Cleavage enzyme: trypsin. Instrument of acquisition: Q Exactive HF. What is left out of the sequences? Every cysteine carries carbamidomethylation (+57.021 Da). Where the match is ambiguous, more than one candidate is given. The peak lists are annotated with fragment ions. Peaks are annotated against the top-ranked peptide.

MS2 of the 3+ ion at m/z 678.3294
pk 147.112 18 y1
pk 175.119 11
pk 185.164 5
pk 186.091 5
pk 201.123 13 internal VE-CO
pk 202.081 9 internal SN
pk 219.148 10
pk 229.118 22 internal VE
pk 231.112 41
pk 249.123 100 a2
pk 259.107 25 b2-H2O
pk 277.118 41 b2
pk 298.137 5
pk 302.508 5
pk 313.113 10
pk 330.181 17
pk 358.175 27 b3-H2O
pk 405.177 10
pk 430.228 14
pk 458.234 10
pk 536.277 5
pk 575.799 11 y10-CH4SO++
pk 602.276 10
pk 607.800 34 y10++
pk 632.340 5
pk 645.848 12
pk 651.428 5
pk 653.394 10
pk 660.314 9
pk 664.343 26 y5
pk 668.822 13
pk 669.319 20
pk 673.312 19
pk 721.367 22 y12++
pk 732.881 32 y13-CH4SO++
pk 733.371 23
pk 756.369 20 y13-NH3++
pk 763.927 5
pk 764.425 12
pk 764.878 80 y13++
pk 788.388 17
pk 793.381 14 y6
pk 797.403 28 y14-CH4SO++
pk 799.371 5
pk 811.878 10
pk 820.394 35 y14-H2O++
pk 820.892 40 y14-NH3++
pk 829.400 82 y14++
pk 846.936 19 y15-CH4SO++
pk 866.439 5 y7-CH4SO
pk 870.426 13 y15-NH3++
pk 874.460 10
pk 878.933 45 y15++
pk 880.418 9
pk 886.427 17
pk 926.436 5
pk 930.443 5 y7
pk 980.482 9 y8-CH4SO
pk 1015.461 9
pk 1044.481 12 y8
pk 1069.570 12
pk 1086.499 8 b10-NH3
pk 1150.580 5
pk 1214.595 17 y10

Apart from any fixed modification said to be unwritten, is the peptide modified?
Yes, as follows: oxidation on M15.

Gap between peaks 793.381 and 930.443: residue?
Gap 137.062: histidine (H), residue mass 137.059.

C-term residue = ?
The residue is lysine (K).

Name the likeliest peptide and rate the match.
- EFVESNLGLNHEQNM[Oxidation]KK (0.99)

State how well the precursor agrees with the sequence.
Theory gives m/z 678.3301; the error is then -1.0 ppm.

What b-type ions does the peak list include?
b2.